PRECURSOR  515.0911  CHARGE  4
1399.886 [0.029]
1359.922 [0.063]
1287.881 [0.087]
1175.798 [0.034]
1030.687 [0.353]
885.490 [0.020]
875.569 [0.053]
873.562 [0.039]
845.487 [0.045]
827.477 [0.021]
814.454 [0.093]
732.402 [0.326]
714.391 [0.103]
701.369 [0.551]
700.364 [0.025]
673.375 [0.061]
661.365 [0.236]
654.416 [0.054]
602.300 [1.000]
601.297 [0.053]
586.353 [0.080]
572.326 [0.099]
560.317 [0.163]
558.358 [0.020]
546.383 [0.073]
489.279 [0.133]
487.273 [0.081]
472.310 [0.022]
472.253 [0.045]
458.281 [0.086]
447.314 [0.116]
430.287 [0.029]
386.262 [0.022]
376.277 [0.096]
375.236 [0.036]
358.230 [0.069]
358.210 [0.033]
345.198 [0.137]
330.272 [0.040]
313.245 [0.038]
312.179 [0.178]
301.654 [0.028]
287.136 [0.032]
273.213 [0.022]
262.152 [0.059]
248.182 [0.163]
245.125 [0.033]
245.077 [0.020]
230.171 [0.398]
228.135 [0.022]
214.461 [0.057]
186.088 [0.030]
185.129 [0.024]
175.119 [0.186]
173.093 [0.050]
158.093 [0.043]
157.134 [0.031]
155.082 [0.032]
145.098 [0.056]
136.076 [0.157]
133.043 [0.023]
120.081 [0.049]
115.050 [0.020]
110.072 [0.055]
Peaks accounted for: y1 376.277 | y2 447.314 | y3 546.383 | y8 1287.881 | b2 115.050 | b4 586.353 | y2-NH3 430.287 | a4 558.358 | whole tag 230.171
Proposed sequence: GGNK[+229.1629]LALK[+229.1629]TGIVAK[+229.1629] 0.65
Measured neutral mass: 2056.335 Da

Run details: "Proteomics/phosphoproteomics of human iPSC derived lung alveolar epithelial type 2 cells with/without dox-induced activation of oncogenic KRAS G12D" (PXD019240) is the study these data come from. This one is from Homo sapiens. Experimental condition: strain: iPSC line with NKX2-1 GFP and SFTPC tdTomato reporters; material: iPSC-derived alveolar epithelial type 2 cells; genotype: doxycycline-inducible KRAS G12D in AAVS1; extract: whole proteome; tmt mix: doxycycline vs vehicle. The proteins underwent trypsin digestion. The peptides were measured on Q Exactive HF-X. Charge deconvolution was applied to those fragments whose charge was readable.